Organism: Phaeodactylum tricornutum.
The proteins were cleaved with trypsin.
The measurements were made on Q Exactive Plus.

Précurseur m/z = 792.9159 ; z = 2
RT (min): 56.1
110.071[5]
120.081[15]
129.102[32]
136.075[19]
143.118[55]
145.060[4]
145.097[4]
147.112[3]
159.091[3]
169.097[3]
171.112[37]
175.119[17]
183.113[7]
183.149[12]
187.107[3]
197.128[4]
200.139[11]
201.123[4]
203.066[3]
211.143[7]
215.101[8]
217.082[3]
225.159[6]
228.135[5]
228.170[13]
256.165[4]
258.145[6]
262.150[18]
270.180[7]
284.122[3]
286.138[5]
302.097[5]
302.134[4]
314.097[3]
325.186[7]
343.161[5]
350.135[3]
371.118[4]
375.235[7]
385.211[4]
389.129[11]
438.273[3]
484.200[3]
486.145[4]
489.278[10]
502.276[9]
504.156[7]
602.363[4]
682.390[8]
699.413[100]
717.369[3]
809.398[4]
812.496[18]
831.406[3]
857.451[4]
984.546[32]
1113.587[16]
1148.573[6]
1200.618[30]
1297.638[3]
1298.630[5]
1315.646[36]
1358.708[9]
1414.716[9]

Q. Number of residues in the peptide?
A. It contains 14 residues.

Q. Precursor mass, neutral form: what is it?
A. 1583.817 Da, i.e. (m/z − 1.00728) × 2.

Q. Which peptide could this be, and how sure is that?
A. GIVDSED[Carbamidomethyl]LPLNISR
P(correct): 90%

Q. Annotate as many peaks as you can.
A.
175.12	y1
262.15	y2
375.24	y3
489.28	y4
602.36	y5
699.41	y6
812.50	y7
984.55	y8
1113.59	y9
1200.62	y10
1315.65	y11
1414.72	y12
171.11	b2
270.18	b3
385.21	b4
682.39	y6-17
1297.64	y11-18
1298.63	y11-17
143.12	a2
183.11	int IS-18
183.15	int LP-28
187.11	int VD-28
200.14	int LN-28
201.12	int IS
203.07	int DS
211.14	int LP
215.10	int VD
217.08	int SE
228.14	int LN
258.15	int D[Carbamidomethyl]L-28
284.12	int VDS-18
286.14	int D[Carbamidomethyl]L
302.10	int ED[Carbamidomethyl]
302.13	int VDS
325.19	int PLN
371.12	int SED[Carbamidomethyl]-18
389.13	int SED[Carbamidomethyl]
438.27	int LPLN
504.16	int DSED[Carbamidomethyl]

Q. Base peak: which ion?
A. m/z: 699.413 | Ion: y6 | Description: the last 6 residues (PLNISR), charge 1+

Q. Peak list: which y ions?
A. y1, y2, y3, y4, y5, y6, y7, y8, y9, y10, y11 and y12.

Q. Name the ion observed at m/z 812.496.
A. Peak at m/z 812.496, assigned y7: the last 7 residues (LPLNISR), charge 1+.

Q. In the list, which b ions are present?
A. b2, b3 and b4.